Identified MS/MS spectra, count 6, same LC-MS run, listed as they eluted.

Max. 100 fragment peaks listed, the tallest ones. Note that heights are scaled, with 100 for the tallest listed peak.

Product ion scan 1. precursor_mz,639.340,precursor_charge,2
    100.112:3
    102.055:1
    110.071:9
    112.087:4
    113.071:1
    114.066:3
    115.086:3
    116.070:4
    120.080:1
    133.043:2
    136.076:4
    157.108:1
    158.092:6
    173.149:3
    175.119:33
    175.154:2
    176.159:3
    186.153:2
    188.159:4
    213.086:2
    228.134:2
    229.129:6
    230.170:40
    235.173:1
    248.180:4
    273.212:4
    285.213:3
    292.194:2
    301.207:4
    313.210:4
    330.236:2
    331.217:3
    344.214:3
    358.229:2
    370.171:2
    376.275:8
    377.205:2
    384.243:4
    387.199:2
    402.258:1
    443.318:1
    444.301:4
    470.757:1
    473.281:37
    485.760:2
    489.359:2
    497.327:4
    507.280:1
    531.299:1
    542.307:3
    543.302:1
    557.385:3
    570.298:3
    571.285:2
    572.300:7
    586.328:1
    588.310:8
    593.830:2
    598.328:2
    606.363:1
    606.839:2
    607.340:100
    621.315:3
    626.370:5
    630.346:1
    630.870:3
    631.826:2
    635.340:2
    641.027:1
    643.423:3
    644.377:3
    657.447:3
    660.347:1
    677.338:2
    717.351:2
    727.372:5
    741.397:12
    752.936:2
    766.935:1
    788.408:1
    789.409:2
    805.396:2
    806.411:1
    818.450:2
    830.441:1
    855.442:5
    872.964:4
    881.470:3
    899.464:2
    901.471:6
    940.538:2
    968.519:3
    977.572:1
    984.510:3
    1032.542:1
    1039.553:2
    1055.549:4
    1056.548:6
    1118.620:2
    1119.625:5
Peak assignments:
precursor-CH4SO++: 607.340
intact tag: 230.170
y5+: 473.281
y1+: 175.119
b5-CH4SO+: 741.397
y6+: 588.310
y1-NH3+: 158.092
y2-NH3+: 229.129
y9+: 901.471
b7-CH4SO+: 855.442
b4-CH4SO+: 626.370
Imm-R-NH3: 112.087
b3-CH4SO+: 497.327
b2-CH4SO+: 384.243
b8-CH4SO+: 968.519
b5+: 805.396
b1+: 377.205
y7+: 717.351
y6-NH3+: 571.285
internal-GGL: 228.134
y8+: 830.441
Imm-E: 102.055
y1-H2O+: 157.108
Plausible peptides:
  [TMT6plex]-M[Oxidation]ALEN[Deamidated]GGLAR - 99%
Chemical formula: C50[13C]4H93N14[15N]O18S; Theoretical neutral mass: 1276.6648 Da; Intensity explained: 58%; Bond coverage: 6 of 9

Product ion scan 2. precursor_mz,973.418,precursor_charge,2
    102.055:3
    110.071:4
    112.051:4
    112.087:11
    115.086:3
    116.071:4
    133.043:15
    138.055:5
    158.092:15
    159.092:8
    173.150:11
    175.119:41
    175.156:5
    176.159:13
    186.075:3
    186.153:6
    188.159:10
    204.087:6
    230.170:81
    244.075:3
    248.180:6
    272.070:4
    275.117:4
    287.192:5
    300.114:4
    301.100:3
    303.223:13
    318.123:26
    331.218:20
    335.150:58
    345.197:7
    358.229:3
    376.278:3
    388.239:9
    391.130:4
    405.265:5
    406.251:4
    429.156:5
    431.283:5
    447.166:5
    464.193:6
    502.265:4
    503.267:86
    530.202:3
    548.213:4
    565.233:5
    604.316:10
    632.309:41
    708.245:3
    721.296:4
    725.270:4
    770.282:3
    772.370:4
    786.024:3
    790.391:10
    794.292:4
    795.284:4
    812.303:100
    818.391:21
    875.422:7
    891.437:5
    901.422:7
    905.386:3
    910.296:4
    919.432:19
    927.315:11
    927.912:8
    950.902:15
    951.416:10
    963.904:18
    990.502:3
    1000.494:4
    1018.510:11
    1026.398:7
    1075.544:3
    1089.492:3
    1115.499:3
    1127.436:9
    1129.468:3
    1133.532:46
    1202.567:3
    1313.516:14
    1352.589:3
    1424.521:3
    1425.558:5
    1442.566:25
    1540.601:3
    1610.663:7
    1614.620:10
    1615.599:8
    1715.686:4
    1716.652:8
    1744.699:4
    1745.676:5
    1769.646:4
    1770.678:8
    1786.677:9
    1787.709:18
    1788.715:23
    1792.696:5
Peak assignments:
y6+: 812.303
b3+: 503.267
intact tag: 230.170
y2+: 335.150
b8+: 1133.532
y1+: 175.119
b4+: 632.309
y2-NH3+: 318.123
y11+: 1442.566
b5+: 818.391
b1+: 331.218
b6+: 919.432
precursor-H2O++: 963.904
Imm-C(cam): 133.043
y1-NH3+: 158.092
y10+: 1313.516
a1+: 303.223
Imm-R-NH3: 112.087
b7+: 1018.510
y13+: 1614.620
a5+: 790.391
a4+: 604.316
y9+: 1127.436
b2+: 388.239
Imm-W: 159.092
b6-H2O+: 901.422
y8+: 1026.398
y3+: 464.193
y3-NH3+: 447.166
a6+: 891.437
y6-H2O+: 794.292
y5+: 725.270
y4-NH3+: 548.213
b7-H2O+: 1000.494
internal-C[Carbamidomethyl]TE: 391.130
y7-NH3+: 910.296
y6-NH3+: 795.284
y5-NH3+: 708.245
Imm-E: 102.055
Plausible peptides:
  [TMT6plex]-TGDEWTVDSC[Carbamidomethyl]TEC[Carbamidomethyl]R isolated at M+1 - 99%
Chemical formula: C75[13C]4H122N21[15N]O31S2; Theoretical neutral mass: 1943.8192 Da; Intensity explained: 69%; Bond coverage: 12 of 13

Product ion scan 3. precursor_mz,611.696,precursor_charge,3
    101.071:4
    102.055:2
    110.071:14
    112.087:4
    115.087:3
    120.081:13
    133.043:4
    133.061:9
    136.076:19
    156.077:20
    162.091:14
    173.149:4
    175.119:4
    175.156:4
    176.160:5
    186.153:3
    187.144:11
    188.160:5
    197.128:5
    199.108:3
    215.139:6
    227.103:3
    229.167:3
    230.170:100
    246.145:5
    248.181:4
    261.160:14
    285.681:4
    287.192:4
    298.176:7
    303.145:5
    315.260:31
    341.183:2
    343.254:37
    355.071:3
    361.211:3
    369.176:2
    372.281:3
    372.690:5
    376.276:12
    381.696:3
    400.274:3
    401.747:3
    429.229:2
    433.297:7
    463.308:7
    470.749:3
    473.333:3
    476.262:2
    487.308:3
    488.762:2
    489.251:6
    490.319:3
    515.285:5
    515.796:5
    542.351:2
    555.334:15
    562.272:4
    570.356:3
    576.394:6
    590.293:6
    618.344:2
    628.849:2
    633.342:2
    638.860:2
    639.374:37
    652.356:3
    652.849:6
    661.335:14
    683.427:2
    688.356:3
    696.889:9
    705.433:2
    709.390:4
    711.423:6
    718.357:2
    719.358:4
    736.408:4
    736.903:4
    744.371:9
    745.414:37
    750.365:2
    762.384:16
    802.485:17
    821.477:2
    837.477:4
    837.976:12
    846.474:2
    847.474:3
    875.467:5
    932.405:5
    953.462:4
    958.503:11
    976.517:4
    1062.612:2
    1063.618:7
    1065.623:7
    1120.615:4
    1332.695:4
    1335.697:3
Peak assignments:
intact tag: 230.170
y9++: 639.374
y11++: 745.414
b1+: 343.254
a1+: 315.260
Imm-Y: 136.076
y5+: 802.485
b3+: 555.334
y1+: 376.276
y10++: 696.889
y2+: 463.308
y3+: 576.394
b5+: 711.423
b7++: 515.796
y11-NH3++: 736.903
y11-H2O++: 736.408
Imm-R-NH3: 112.087
y5++: 401.747
internal-GVYR: 476.262
Imm-E: 102.055
y4+: 705.433
internal-PN[Deamidated]GV: 369.176
b9++: 628.849
a5+: 683.427
Plausible peptides:
  [TMT6plex]-IPN[Deamidated]GVYRPELSK[TMT6plex] isolated at M+1 - 90%
Chemical formula: C78[13C]8H140N18[15N]2O23; Theoretical neutral mass: 1831.0609 Da; Intensity explained: 48%; Bond coverage: 9 of 11

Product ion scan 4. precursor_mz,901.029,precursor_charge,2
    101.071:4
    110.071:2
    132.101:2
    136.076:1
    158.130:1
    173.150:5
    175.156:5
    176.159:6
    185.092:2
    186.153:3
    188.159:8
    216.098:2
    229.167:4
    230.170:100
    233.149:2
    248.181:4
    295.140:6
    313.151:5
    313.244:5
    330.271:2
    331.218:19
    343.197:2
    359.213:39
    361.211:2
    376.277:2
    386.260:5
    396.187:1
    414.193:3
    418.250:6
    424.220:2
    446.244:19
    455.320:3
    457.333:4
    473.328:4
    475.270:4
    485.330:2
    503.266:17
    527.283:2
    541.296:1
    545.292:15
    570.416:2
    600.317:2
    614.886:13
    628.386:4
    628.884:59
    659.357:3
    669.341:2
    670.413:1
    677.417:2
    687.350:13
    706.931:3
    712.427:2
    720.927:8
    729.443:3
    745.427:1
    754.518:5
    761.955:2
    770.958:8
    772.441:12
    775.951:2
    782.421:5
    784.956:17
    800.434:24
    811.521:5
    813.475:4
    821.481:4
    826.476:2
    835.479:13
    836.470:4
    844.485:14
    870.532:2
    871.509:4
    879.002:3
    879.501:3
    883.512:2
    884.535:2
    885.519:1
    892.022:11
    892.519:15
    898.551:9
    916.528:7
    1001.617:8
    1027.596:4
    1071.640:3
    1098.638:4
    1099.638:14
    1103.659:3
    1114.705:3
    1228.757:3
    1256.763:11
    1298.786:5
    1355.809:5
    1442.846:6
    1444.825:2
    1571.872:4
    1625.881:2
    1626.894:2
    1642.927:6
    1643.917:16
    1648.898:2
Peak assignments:
intact tag: 230.170
b8++: 628.884
b1+: 359.213
b6+: 800.434
a1+: 331.218
b2+: 446.244
b3+: 503.266
b11++: 784.956
y5+: 545.292
precursor-NH3++: 892.519
b5+: 687.350
b12++: 835.479
a6+: 772.441
precursor-H2O++: 892.022
b8+: 1256.763
b10++: 720.927
y7+: 1001.617
y12+: 1442.846
internal-PSQ-H2O: 295.140
a2+: 418.250
y11+: 1355.809
internal-PSQ: 313.151
b6-H2O+: 782.421
y10+: 1298.786
internal-VK[TMT6plex]: 457.333
a3+: 475.270
Imm-Q: 101.071
a5+: 659.357
y8+: 1114.705
internal-K[TMT6plex]P: 455.320
b5-H2O+: 669.341
y1+: 132.101
y3-H2O+: 343.197
internal-SQ: 216.098
b9++: 677.417
b12-H2O++: 826.476
b4+: 600.317
internal-LVK[TMT6plex]: 570.416
b11-H2O++: 775.951
y6-H2O+: 884.535
y5-H2O+: 527.283
internal-PS: 185.092
y3+: 361.211
y2+: 233.149
internal-K[TMT6plex]PSQ: 670.413
y6-NH3+: 885.519
Plausible peptides:
  [TMT6plex]-ESGPSLVK[TMT6plex]PSQTL - 99%
Chemical formula: C74[13C]8H139N17[15N]2O25; Theoretical neutral mass: 1800.0399 Da; Intensity explained: 68%; Bond coverage: 11 of 12; Cleavage: one end was not made by the enzyme

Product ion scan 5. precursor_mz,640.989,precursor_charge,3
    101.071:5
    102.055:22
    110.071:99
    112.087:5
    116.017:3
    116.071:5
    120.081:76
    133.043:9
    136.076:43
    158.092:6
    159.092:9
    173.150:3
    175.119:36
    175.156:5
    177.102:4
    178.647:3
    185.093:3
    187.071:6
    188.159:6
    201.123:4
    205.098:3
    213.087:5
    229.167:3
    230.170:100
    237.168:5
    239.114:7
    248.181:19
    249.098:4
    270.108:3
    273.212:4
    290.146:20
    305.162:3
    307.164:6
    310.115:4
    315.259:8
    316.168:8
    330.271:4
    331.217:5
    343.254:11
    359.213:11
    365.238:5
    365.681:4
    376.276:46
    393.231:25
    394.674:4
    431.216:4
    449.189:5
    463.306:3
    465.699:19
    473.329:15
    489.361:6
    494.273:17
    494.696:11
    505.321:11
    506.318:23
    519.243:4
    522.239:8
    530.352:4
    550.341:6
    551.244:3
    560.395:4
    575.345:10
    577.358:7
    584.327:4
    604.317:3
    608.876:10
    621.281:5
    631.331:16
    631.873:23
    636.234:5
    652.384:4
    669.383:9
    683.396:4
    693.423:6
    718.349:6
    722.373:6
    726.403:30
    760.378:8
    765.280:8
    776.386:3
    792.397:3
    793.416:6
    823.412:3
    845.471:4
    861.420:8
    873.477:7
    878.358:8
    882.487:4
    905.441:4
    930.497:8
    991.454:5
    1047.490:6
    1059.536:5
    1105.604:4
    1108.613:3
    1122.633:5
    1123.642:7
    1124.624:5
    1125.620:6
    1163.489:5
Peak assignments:
intact tag: 230.170
Imm-H: 110.071
Imm-F: 120.081
Imm-Y: 136.076
y1+: 175.119
b4+: 726.403
b1+: 393.231
b2+: 506.318
Imm-E: 102.055
y4+: 494.273
y5+: 631.331
b3+: 669.383
y6+: 760.378
y7+: 861.420
b6+: 930.497
y5++: 316.168
internal-HT: 239.114
b5+: 873.477
y5-H2O++: 307.164
y9+: 1047.490
internal-GE: 187.071
y1-NH3+: 158.092
Imm-R-NH3: 112.087
a1+: 365.238
b7+: 1059.536
a5+: 845.471
y7++: 431.216
internal-GF-CO: 177.102
y2-NH3+: 305.162
internal-GF: 205.098
Plausible peptides:
  [TMT6plex]-YLYGFGETEHTAFR isolated at M+1 - 99%
Chemical formula: C87[13C]4H127N20[15N]O25; Theoretical neutral mass: 1918.9417 Da; Intensity explained: 55%; Bond coverage: 11 of 13

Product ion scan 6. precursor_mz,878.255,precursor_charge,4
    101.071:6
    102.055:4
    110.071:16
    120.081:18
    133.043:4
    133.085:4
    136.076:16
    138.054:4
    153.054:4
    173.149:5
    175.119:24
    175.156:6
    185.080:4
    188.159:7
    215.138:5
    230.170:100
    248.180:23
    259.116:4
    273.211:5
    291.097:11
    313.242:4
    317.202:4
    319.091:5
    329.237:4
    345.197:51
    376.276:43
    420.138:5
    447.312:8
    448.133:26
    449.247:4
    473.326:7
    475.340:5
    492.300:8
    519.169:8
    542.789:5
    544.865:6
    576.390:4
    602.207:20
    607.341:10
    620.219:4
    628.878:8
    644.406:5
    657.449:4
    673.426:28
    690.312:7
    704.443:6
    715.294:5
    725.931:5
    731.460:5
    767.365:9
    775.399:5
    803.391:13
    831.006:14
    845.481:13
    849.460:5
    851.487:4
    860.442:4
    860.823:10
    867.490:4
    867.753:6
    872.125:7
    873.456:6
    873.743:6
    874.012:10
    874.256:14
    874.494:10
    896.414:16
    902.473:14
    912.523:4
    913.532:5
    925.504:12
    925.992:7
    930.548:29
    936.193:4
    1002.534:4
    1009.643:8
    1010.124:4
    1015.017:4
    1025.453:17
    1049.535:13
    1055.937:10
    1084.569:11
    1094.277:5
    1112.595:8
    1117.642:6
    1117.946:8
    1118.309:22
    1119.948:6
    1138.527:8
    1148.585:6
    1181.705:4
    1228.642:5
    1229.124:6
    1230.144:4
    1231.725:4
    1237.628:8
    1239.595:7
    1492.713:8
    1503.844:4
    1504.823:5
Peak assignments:
intact tag: 230.170
b1+: 345.197
y1+: 376.276
y6+: 930.548
y11+++: 673.426
Imm-F: 120.081
Imm-Y: 136.076
b6+: 902.473
y10++: 831.006
precursor-NH3++++ 13C: 874.256
b5+: 803.391
b7+: 1049.535
b12++: 925.504
b16+++: 860.823
y21+++: 1055.937
precursor-NH3++++: 874.012
y11++: 1009.643
b11+: 1492.713
b4+: 690.312
precursor-H2O++++: 873.743
Imm-Q: 101.071
b8+: 1148.585
y4+: 704.443
y8++: 725.931
y2+: 475.340
a5+: 775.399
y7++: 644.406
y6-NH3+: 913.532
internal-K[TMT6plex]PIY: 731.460
b18+++: 936.193
a1+: 317.202
y14++: 1181.705
y6-H2O+: 912.523
y3+: 576.390
Imm-E: 102.055
Plausible peptides:
  [TMT6plex]-N[Deamidated]EESLVFVQTDK[TMT6plex]PIYK[TMT6plex]PEQTVK[TMT6plex] - 99%
Chemical formula: C149[13C]16H265N31[15N]4O47; Theoretical neutral mass: 3508.9840 Da; Intensity explained: 50%; Bond coverage: 15 of 21

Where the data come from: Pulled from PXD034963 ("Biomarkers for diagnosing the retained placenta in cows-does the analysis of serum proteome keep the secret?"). The sample under study is from Bos taurus. Sample details: material: serum; time: 12-24 h after calving; mixed groups: retained placenta and physiologic puerperium samples plus pooled internal standard. Digestion protease: trypsin. Acquired on Q Exactive.